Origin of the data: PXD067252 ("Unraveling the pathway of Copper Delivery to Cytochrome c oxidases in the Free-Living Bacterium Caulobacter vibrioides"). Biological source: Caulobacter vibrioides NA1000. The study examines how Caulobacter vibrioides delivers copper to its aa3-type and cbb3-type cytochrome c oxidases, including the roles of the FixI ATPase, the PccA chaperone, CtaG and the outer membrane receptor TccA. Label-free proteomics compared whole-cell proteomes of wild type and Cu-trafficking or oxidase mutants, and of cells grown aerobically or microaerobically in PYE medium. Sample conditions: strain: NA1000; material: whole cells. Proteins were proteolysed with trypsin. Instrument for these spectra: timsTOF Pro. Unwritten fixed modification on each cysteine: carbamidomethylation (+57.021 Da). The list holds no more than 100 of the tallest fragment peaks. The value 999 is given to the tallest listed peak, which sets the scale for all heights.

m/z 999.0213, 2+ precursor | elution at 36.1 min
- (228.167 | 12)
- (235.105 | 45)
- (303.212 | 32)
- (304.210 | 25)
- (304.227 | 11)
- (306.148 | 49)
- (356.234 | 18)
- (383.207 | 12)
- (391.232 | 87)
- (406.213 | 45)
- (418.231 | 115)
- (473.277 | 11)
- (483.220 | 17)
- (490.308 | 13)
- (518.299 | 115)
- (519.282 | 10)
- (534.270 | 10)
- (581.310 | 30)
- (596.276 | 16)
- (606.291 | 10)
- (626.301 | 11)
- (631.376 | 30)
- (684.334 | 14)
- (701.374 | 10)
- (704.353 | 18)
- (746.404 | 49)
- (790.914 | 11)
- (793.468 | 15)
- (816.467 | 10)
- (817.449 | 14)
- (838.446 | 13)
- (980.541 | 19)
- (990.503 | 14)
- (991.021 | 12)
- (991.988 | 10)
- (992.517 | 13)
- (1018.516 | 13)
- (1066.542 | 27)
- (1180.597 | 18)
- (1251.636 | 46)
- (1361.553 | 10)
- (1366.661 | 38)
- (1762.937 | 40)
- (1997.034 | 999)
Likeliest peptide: YAAIVIDANSGEVLYDKR, probability 0.99
Modifications: none; Theoretical neutral mass: 1996.0266 Da; Share of listed intensity explained: 74%; Protein: D-alanyl-D-alanine serine-type carboxypeptidase CrbA (crbA, A0A0H3C8K5); Protein positions: 63-80; Taxon: Caulobacter vibrioides; Observed mass: 1996.028 Da; Stretches of unproven order: Y1-A2, I4-V5, G11-E12, V13-L14, Y15-D16, K17-R18
Assigned peaks:
235.105 b2
303.212 y2
306.148 b3
518.299 b5
581.310 y4
631.376 b6
746.404 b7
793.468 y6
817.449 b8
990.503 precursor-NH3(2+)
1018.516 b10
1066.542 y9
1180.597 y10
1251.636 y11
1366.661 y12
1762.937 y16
1997.034 precursor